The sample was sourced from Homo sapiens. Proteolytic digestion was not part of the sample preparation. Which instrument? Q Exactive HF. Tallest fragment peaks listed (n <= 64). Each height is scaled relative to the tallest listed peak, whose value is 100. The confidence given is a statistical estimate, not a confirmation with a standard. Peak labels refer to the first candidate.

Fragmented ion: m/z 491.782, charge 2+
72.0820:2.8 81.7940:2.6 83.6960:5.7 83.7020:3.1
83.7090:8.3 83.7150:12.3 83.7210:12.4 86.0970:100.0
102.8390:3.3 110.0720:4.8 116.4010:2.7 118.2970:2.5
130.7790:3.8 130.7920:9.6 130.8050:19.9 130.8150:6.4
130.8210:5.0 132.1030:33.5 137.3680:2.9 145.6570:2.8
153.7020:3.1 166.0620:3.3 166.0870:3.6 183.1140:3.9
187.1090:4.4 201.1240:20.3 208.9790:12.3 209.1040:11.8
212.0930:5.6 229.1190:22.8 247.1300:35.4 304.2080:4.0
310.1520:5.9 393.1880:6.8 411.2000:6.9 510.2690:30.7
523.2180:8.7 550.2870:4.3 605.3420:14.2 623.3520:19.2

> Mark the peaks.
{"y1 +L": 132.1030, "y2 +D": 247.1300, "b2 +AH": 209.1040, "b3 +T": 310.1520, "b4 +T": 411.2000, "b5 +V": 510.2690, "b6 +I": 623.3520, "y2-H2O": 229.1190, "b4-H2O": 393.1880, "b6-H2O": 605.3420, "int TV-H2O": 183.1140, "int TV": 201.1240, "imm. V": 72.0820, "imm. L/I": 86.0970, "imm. H": 110.0720}

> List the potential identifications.
AHTTVIIDL
Confidence in the match: very strong

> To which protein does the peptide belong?
All-trans retinoic acid-induced differentiation factor (ATRAID, Q6UW56), residues 92 to 100.

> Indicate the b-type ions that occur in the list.
b2, b3, b4, b5 and b6.